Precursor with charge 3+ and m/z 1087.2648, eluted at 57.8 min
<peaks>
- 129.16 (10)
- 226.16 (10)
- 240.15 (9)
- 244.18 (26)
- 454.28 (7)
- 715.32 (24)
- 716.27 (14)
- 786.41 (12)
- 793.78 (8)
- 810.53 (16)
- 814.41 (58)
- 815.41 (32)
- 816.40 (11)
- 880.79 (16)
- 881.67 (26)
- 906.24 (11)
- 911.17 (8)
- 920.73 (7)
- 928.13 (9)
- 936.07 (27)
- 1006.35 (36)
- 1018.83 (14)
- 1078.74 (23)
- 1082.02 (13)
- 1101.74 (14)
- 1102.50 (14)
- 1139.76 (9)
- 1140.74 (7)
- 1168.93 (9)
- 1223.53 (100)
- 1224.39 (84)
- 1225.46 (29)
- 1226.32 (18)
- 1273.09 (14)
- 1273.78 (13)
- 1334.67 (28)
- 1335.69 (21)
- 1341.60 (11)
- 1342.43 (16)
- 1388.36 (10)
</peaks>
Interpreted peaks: 244.18 (y2 +PK); 810.53 (y7); 906.24 (y16++); 1018.83 (y18++ +PK); 1273.09 (y23++); 1341.60 (y24++ +H); 240.15 (b4++); 715.32 (b6 +VH); 814.41 (b7 +V); 1168.93 (b21++); 1273.78 (b23++ +LP); 1006.35 (b27+++); 129.16 (y1-H2O); 226.16 (y2-H2O); 786.41 (a7); 1223.53 (y22++ or b11); 716.27 (b6 M+1); 815.41 (b7 M+1)
Match: GYEEVHVPALKPKPFGSEEQLLPVEKLPK selected as M+1 (fair, 80%)
Observed mass: 3258.773 Da (M+1 peak)

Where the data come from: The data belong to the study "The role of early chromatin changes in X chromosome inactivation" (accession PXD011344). The origin of the sample is Mus musculus. Sample conditions: strain: TX1072 female embryonic stem cell line or derived clone; material: embryonic stem cell nuclear extract; extract: anti-FLAG immunoprecipitation, on-bead digest. Peptides were produced with trypsin as the protease. Acquisition details: instrument Orbitrap Fusion, fragmentation HCD. Fragment masses are of low resolution, good to about 0.5 m/z.